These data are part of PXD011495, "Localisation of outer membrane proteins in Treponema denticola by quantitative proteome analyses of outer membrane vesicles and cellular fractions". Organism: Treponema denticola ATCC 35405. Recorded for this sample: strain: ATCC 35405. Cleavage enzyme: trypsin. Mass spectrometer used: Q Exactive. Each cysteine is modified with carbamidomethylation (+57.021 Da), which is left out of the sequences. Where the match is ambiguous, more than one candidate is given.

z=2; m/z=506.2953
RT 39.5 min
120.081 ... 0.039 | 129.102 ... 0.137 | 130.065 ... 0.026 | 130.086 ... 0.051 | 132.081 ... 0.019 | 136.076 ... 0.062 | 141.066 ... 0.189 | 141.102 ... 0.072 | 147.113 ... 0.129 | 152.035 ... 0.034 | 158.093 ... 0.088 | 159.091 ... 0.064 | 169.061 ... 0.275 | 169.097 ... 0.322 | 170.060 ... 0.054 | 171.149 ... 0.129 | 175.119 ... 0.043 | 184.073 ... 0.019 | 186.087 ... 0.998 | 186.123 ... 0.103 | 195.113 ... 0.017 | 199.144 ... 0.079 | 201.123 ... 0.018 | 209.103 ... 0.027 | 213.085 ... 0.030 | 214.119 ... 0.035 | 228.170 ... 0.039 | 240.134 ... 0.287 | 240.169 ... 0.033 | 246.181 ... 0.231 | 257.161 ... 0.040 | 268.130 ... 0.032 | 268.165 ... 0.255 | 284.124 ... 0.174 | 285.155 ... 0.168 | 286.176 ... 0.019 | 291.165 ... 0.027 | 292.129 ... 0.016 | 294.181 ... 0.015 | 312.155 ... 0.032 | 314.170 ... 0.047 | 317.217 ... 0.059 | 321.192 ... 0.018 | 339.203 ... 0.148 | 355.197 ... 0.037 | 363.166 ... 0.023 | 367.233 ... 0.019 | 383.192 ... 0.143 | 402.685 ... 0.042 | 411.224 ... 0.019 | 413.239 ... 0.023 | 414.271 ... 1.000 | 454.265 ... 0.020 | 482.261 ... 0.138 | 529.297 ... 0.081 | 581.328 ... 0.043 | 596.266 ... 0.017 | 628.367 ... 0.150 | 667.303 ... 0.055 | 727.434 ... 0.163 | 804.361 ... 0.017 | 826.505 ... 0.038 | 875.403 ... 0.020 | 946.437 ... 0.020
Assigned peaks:
147.113 y1 +K
246.181 y2 +V
317.217 y3 +A
414.271 y4 +P
529.297 y5 +D
628.367 y6 +V
727.434 y7 +V
826.505 y8 +V
186.087 b2 +AN
285.155 b3 +V
129.102 y1-H2O
130.086 y1-NH3
228.170 y2-H2O
169.061 b2-NH3
268.130 b3-NH3
158.093 a2
257.161 a3
141.102 int PA-CO
169.097 int PA
171.149 int VV-CO
186.123 int NV-CO
199.144 int VV
213.085 int DP
214.119 int NV
268.165 int PAV
284.124 int DPA
312.155 int VDP
314.170 int VVD
383.192 int VDPA
411.224 int VVDP
413.239 int VVVD
Best candidate: ANVVVDPAVK
Match confidence: very high
Other candidates: none in contention
Formula: C45H78N12O14
Calculated mass: 1010.5760 Da
Precursor error: +0.0 ppm
Explained intensity: 76%
Source protein: Serine hydroxymethyltransferase (glyA, Q73JA7)
Protein's organism: Treponema denticola
Observed mass: 1010.576 Da
Residues whose order the peaks leave open: A1-N2